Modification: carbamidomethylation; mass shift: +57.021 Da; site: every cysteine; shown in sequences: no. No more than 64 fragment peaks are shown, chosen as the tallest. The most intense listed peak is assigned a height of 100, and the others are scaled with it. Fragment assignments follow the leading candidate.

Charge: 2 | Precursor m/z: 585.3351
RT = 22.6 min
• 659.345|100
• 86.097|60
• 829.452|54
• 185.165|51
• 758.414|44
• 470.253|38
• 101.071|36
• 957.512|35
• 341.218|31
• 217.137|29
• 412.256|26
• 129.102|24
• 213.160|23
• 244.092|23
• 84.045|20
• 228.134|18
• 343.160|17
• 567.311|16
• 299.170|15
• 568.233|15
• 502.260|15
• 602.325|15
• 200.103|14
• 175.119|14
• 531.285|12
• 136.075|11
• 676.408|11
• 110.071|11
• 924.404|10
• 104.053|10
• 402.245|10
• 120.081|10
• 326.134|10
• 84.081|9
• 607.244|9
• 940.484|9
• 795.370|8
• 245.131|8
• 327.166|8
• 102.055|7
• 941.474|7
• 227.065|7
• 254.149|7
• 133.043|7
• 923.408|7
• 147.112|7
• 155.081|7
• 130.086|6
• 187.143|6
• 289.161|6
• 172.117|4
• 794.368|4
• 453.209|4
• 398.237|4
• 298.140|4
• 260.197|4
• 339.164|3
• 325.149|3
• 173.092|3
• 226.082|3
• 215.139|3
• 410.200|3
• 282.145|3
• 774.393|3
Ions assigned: imm E-18 84.045, imm L/I 86.097, imm Q 101.071, imm E 102.055, y(1) 175.119, a(2) 185.165, int QA 200.103, b(2) 213.160, int VQ 228.134, y(2) 289.161, int VQA 299.170, b(3) 341.218, int VQAV 398.237, y(3) 402.245, b(4) 412.256, y(9)-18^2+ 470.253, y(4) 531.285, y(5) 602.325, y(6) 659.345, y(7) 758.414, y(8) 829.452, y(9)-17 940.484, y(9) 957.512
Assignment: IVQAVGAELNR
Conf.: almost certain, 99%
Alternative assignments: none close
Mods: none
Calculated mass: 1168.6564 Da
Intensity explained: 64%
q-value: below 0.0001
From protein: Uncharacterized protein (NEZAVI_LOCUS8108, A0A9P0HAI0)
Protein positions: 1359-1369
Organism: Nezara viridula
Neutral mass: 1168.656 Da
Residues the ladder does not order: I1-V2

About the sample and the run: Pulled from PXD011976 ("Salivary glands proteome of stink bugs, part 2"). Biological source: Nezara viridula. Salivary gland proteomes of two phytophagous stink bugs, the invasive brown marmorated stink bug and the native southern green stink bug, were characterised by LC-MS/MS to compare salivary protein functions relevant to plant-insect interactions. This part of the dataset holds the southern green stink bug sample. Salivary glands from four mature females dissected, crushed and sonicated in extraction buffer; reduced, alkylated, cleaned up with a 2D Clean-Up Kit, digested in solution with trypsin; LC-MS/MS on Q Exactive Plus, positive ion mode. Conditions of this sample: material: salivary glands; sex and stage: mature female; extract: soluble protein extract, trypsin digest. Protease for the digest: trypsin. Instrument used: Q Exactive Plus.